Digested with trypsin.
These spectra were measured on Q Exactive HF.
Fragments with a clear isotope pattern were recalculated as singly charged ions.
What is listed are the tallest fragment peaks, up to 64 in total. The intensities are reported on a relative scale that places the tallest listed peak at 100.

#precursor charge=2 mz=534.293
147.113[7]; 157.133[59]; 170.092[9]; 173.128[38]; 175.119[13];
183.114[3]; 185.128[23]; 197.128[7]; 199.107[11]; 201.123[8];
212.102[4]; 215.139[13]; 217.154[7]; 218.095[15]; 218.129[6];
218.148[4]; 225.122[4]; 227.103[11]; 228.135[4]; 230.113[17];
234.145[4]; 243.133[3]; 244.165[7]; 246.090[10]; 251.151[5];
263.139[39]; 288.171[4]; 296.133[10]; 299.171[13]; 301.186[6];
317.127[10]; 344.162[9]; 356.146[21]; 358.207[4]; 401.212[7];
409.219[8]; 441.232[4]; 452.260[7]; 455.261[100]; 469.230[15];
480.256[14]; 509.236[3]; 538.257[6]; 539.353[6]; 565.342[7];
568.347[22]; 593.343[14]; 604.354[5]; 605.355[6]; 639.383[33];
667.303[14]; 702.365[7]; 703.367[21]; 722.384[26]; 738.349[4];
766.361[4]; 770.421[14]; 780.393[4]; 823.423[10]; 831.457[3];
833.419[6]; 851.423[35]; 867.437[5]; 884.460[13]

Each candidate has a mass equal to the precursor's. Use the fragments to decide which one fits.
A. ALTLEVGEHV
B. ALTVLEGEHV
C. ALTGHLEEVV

C

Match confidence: 90%
Explained peaks: {"a2": 157.133, "b2": 185.128, "y2": 217.154, "b6-H2O++": 288.171, "internal-TGH": 296.133, "internal-LTGH": 409.219, "a5": 452.260, "b5": 480.256, "internal-HLEE": 509.236, "a6": 565.342, "b6": 593.343, "b7": 722.384, "b8-H2O": 833.419, "b8": 851.423}